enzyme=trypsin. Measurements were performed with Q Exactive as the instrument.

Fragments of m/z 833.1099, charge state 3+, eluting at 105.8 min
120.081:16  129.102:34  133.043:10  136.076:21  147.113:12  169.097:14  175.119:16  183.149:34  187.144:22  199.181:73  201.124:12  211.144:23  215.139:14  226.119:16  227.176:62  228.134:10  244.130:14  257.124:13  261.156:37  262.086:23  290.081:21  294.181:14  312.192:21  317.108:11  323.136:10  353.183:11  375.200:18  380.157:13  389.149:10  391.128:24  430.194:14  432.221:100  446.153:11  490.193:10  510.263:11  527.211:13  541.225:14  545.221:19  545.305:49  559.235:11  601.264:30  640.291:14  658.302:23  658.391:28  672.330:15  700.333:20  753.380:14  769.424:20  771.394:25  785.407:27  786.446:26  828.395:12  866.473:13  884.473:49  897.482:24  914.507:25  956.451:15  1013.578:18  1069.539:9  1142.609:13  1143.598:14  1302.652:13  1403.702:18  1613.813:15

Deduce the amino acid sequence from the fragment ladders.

A precursor at m/z 833.1099 with charge 3+ means a neutral mass of 2496.308 Da.

Here is the y series, read from the C-terminus and starting from water plus a proton (19.018):
y1 147.113: +128.095 = K
y2 261.156: +114.043 = N
y3 375.200: +114.044 = N
y4 432.221: +57.021 = G
y5 545.305: +113.084 = L/I
y6 658.391: +113.086 = L/I
y7 786.446: +128.055 = Q
y8 914.507: +128.061 = Q
y9 1013.578: +99.071 = V
y10 1142.609: +129.031 = E
y11 1302.652: +160.043 = C(+57.02)
y12 1403.702: +101.050 = T
From the last y ion to the whole peptide (MH+): 1093.61 = a gap, not read here

From a start of one proton (1.007), the b ions read from the N-terminal end:
b2 227.176: +226.169 = possibly L/I + L/I
b ion 785.407: +558.231 = a gap, not read here
b ion 884.473: +99.066 = V

Given the precursor mass, the b ion at 884.473 and the y ion at 1403.702 break bonds that are 210.15 apart: tentatively L/I + P, order unknown

These steps get as far as [226.169][558.231]V[210.15]TC[Carbamidomethyl]EVQQLLGNNK, leaving the gaps open. Any L could be I.

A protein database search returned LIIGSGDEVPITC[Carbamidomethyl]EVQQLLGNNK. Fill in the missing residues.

The gap of 226.169 is LI, calculated 226.168.
The gap of 558.231 is IGSGDE, calculated 558.229.
The gap of 210.15 is PI, calculated 210.137.
The whole peptide comes to 2496.289 Da, against 2496.308 measured.

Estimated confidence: confident, 99%
Matched peaks: y1-H2O (129.102), immonium C(cam) (133.043), y1 (147.113), internal PI-CO (183.149), internal IT-CO (187.144), a2 (199.181), internal PI (211.144), internal IT (215.139), b2 (227.176), internal VQ (228.134), y2-NH3 (244.130), internal QQ (257.124), y2 (261.156), internal TC[Carbamidomethyl] (262.086), internal C[Carbamidomethyl]E (290.081), internal PIT-H2O (294.181), internal PIT (312.192), internal GSGD (317.108), y3 (375.200), internal C[Carbamidomethyl]EV (389.149), internal TC[Carbamidomethyl]E (391.128), y4 (432.221), y5 (545.305), internal PITC[Carbamidomethyl]E (601.264), y6 (658.391), internal PITC[Carbamidomethyl]EV (700.333), y7-NH3 (769.424), b8 (785.407), y7 (786.446), b9-H2O (866.473), b9 (884.473), y8-NH3 (897.482), y8 (914.507), y9 (1013.578), y10 (1142.609), y11 (1302.652), y12 (1403.702), y14 (1613.813)